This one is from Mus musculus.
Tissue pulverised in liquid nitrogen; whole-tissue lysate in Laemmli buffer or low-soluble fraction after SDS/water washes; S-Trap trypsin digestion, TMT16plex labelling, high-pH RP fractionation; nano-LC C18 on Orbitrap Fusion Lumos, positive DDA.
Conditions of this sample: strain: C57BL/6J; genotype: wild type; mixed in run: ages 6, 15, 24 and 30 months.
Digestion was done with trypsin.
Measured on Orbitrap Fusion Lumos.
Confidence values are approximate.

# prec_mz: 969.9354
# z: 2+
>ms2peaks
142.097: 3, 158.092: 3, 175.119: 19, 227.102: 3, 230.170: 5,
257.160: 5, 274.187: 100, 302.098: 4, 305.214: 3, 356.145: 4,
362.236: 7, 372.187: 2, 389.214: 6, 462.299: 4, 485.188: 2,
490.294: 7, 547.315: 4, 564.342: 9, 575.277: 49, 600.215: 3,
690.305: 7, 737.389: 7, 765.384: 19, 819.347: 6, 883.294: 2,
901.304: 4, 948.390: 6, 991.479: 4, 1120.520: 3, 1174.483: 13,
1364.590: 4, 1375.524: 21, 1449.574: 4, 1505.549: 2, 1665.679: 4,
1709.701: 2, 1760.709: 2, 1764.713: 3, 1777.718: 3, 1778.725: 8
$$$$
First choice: (tmtpro)-GQGW(diox)PEEEDGEDVR
Estimated confidence: good, 90%
Elemental formula: C74[13C]7H120N20[15N]2O33
Precursor mass error: -0.1 ppm
Bond coverage: 11 of 13
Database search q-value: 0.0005
From protein: Myosin light chain kinase, smooth muscle (Mylk, Q6PDN3)
Organism: Mus musculus
Measured neutral mass: 1937.856 Da
Order taken from the database: P5-E6, G10-E11
Ions assigned: y1-NH3+ 158.09 | y1+ 175.12 | internal PE 227.10 | y2-NH3+ 257.16 | y2+ 274.19 | internal EDG 302.10 | intact tag 305.21 | internal PEE 356.15 | b1+ 362.24 | y3-NH3+ 372.19 | y3+ 389.21 | a2+ 462.30 | internal PEEE 485.19 | b2+ 490.29 | b3+ 547.32 | y5+ 575.28 | internal PEEED 600.22 | y6+ 690.31 | a4+ 737.39 | b4+ 765.38 | y7+ 819.35 | y8+ 948.39 | b6+ 991.48 | b7+ 1120.52 | y10+ 1174.48 | b9+ 1364.59 | y11-NH3+ 1375.52 | y12+ 1449.57 | b12+ 1665.68